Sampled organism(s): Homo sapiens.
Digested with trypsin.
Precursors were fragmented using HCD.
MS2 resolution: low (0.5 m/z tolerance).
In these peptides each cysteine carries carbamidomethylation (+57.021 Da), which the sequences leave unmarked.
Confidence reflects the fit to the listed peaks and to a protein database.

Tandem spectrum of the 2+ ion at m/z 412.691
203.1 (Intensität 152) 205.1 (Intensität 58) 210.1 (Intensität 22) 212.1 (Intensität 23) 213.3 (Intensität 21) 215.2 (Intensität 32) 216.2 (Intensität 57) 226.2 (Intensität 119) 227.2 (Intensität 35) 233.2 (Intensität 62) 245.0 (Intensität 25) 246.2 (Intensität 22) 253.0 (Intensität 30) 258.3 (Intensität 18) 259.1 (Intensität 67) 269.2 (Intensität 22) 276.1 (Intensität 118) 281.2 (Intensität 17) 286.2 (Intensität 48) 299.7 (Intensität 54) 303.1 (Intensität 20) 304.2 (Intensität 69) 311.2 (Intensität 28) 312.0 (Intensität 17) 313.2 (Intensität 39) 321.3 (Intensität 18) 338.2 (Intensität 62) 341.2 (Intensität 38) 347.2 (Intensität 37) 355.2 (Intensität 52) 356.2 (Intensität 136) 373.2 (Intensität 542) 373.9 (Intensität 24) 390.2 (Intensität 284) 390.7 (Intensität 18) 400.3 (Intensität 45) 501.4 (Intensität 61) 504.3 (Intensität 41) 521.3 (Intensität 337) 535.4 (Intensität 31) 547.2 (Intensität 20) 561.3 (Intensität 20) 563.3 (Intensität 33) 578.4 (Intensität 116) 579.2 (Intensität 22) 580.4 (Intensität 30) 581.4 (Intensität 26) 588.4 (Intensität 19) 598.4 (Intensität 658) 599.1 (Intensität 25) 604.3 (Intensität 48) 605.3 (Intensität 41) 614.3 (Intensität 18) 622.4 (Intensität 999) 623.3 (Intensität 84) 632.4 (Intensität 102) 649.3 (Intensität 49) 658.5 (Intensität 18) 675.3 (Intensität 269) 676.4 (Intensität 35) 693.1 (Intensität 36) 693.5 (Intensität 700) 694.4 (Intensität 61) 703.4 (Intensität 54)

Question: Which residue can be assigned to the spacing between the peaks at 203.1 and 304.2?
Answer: Gap: 101.1 | Match: threonine (T) | Residue mass: 101.0

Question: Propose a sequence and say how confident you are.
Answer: MATMNTR
Estimated probability: 99%

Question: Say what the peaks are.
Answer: {"203.1": "b2", "259.1": "y2-NH3", "276.1": "a3 or y2", "286.2": "b3-H2O", "304.2": "b3", "373.2": "y3-NH3", "390.2": "y3", "504.3": "y4-NH3", "521.3": "y4", "604.3": "y5-H2O", "622.4": "y5", "623.3": "y5 iso1", "632.4": "b6-H2O", "675.3": "y6-H2O", "693.5": "y6", "694.4": "y6 iso1"}